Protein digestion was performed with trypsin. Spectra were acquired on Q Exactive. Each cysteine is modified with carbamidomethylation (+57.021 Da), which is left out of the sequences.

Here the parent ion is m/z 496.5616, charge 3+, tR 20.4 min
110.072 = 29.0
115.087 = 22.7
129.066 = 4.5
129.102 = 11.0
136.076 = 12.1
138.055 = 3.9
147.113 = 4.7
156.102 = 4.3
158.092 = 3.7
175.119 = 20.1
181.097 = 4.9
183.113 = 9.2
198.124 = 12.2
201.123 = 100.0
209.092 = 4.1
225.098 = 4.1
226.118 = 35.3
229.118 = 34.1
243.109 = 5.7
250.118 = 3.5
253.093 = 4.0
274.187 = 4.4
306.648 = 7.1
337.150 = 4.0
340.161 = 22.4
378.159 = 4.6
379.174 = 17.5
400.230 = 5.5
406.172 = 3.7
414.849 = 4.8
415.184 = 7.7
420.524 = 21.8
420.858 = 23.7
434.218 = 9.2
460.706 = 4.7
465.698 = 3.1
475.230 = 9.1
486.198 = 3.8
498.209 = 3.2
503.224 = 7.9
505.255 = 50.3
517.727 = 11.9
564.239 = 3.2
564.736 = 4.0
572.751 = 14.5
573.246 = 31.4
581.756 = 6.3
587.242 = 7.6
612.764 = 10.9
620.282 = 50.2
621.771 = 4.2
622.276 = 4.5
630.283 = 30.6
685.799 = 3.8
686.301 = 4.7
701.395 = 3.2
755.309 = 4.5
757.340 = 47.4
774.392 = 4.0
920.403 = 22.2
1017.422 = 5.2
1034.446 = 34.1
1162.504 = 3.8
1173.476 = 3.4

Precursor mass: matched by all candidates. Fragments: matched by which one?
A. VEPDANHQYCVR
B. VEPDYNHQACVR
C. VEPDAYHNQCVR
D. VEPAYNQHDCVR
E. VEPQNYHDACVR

The answer is E. Matched b and y ions: 7 for A, 8 for B, 7 for C, 8 for D and 15 for E.

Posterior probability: 99%
Interpreted peaks: y1+ +R = 175.119; y2+ +V = 274.187; y3+ +C = 434.218; y4+ +A = 505.255; y5+ +D = 620.282; y6+ +H = 757.340; y6++ = 379.174; y7+ +Y = 920.403; y7++ = 460.706; y8+ +N = 1034.446; y8++ = 517.727; y9+ +Q = 1162.504; y9++ = 581.756; y10++ +P = 630.283; y10+++ = 420.524; b2+ +VE = 229.118; y1-NH3+ = 158.092; y8-NH3+ = 1017.422; y9-H2O++ = 572.751; y9-NH3++ = 573.246; y10-NH3++ = 621.771; y11-H2O++ = 685.799; a2+ = 201.123; int PQ-CO = 198.124; int HD-CO = 225.098; int PQ = 226.118; int QN = 243.109; int HD = 253.093; int PQN = 340.161; int QNY = 406.172; int PQNY = 503.224; int PQNYHD = 755.309; imm H = 110.072; imm Y = 136.076; y10+++ iso1 = 420.858; y10-NH3++ iso1 = 622.276; y11-H2O++ iso1 = 686.301